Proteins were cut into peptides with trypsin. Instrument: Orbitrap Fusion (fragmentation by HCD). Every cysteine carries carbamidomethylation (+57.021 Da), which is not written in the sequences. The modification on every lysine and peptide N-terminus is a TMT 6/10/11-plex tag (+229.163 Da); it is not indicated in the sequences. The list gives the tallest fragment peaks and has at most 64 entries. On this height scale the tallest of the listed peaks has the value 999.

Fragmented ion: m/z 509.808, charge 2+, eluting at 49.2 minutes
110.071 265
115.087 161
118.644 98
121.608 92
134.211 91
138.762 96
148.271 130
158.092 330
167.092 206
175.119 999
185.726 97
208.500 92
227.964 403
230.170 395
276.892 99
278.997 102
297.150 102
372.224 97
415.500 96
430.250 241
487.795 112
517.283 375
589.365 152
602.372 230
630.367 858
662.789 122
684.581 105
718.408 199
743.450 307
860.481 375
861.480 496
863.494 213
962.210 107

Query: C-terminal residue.
Arginine, i.e. R.

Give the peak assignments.
y1 +R 175.119
y5 589.365
y6 +E 718.408
b2 +AE 430.250
b3 +S 517.283
b4 +L 630.367
b5 +L 743.450
y1-NH3 158.092
y3-NH3 372.224
a4 602.372
tag ion 230.170

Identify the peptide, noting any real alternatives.
  AESLLTR - 98%

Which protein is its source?
RE45833p (Fundc1, Q9VL16), residues 108 to 114.

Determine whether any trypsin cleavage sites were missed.
None.

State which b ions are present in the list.
b2, b3, b4 and b5.

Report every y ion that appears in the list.
y1, y5 and y6.